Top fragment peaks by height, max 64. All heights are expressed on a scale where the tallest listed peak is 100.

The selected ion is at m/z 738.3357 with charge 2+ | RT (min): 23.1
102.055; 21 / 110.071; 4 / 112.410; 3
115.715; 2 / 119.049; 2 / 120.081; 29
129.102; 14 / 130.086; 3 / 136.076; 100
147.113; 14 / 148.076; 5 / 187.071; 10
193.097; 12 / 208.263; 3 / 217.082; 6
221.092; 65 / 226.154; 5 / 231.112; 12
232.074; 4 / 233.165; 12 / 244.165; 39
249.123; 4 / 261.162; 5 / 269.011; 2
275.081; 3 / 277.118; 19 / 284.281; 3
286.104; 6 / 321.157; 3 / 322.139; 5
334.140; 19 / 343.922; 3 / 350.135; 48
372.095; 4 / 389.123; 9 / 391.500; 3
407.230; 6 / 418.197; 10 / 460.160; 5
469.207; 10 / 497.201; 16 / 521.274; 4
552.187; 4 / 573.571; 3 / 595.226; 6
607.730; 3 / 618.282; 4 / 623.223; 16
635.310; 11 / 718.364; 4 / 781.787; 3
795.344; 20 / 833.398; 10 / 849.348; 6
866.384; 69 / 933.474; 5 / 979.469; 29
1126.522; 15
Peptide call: YGEFIAC(cam)NNYPK
Assignment confidence: confident, 99%
Chemical formula: C67H94N16O20S
Calculated monoisotopic mass: 1474.6551 Da
Error: +1.2 ppm
Cleavages seen: 10 of 11
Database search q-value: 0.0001
Organism: Helicobacter pylori
Precursor neutral mass: 1474.657 Da
Peaks accounted for:
  147.113 y1
  244.165 y2
  407.230 y3
  521.274 y4
  635.310 y5
  795.344 y6
  866.384 y7
  979.469 y8
  1126.522 y9
  221.092 b2
  350.135 b3
  497.201 b4
  129.102 y1-H2O
  130.086 y1-NH3
  226.154 y2-H2O
  618.282 y5-NH3
  849.348 y7-NH3
  193.097 a2
  322.139 a3
  469.207 a4
  187.071 int. GE
  232.074 int. AC(cam)
  233.165 int. FI-CO
  249.123 int. EF-CO
  261.162 int. FI
  275.081 int. C(cam)N
  277.118 int. EF
  334.140 int. GEF
  389.123 int. C(cam)NN
  460.160 int. AC(cam)NN
  552.187 int. C(cam)NNY
  102.055 Imm-E
  120.081 Imm-F
  136.076 Imm-Y

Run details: Experimental condition: organism: Helicobacter pylori. Protease: trypsin.